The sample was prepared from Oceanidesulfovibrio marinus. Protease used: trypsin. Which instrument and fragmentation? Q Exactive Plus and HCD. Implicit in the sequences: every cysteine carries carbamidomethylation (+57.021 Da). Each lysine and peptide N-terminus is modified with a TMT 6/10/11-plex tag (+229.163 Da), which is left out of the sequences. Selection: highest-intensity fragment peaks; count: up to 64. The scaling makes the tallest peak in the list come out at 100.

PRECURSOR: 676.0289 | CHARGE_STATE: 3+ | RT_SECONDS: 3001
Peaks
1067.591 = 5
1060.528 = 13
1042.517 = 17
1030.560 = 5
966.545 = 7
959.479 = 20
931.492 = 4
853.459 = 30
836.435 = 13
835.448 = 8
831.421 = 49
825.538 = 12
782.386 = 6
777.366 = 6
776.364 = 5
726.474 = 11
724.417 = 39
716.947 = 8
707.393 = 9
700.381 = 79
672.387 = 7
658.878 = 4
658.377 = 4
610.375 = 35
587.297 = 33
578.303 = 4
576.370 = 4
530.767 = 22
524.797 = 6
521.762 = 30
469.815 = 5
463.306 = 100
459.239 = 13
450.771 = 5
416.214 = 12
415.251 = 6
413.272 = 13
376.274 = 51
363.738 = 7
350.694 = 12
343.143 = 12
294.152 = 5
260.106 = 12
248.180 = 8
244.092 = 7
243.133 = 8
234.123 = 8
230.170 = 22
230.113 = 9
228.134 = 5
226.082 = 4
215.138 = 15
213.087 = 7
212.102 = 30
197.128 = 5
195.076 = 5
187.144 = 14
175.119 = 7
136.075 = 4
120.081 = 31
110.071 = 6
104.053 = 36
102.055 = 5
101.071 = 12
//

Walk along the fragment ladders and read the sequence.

The precursor, m/z 676.0289 with charge state 3+, has neutral mass 2025.065 Da.

The y series is read from the C-terminus and starts from water plus a proton (19.018):
y1 376.274: +357.256 = K(+229.16)
y2 463.306: +87.032 = S
y3 610.375: +147.069 = F
y4 724.417: +114.042 = N
y5 853.459: +129.042 = E
y6 966.545: +113.086 = L/I
y7 1067.591: +101.046 = T
MH+ minus the last y ion: 958.48 = a gap of unknown composition

b series, N-terminal end first, starting from the mass of a proton (1.007):
b2 459.239: +458.232 = a gap consistent with D + N, after taking off the terminal +229.16
b3 587.297: +128.058 = Q
b4 700.381: +113.084 = L/I
b5 831.421: +131.040 = M
b6 959.479: +128.058 = Q
b7 1060.528: +101.049 = T

Result: <gap 458.232>QLMQTLENFSK, incomplete where a mass is shown. L = Leu or Ile.

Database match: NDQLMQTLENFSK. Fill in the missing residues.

[+229.1629]-ND weighs 458.233, for the gap of 458.232.
Total: 2025.061 Da calculated, 2025.065 Da from the precursor.

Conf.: 0.99
Fragment ions: imm Q = 101.071; imm E = 102.055; imm M = 104.053; imm F = 120.081; internal TL-28 = 187.144; internal TL-18 = 197.128; internal QT-18 = 212.102; internal TL = 215.138; internal QT = 230.113; tag ion = 230.170; internal LE = 243.133; internal DQ = 244.092; internal MQ = 260.106; y1 = 376.274; b2 = 459.239; y2 = 463.306; b3 = 587.297; y3 = 610.375; a4 = 672.387; b4 = 700.381; y4-17 = 707.393; y4 = 724.417; b5 = 831.421; y5-18 = 835.448; y5-17 = 836.435; y5 = 853.459; b6 = 959.479; y6 = 966.545; b7-18 = 1042.517; b7 = 1060.528; y7 = 1067.591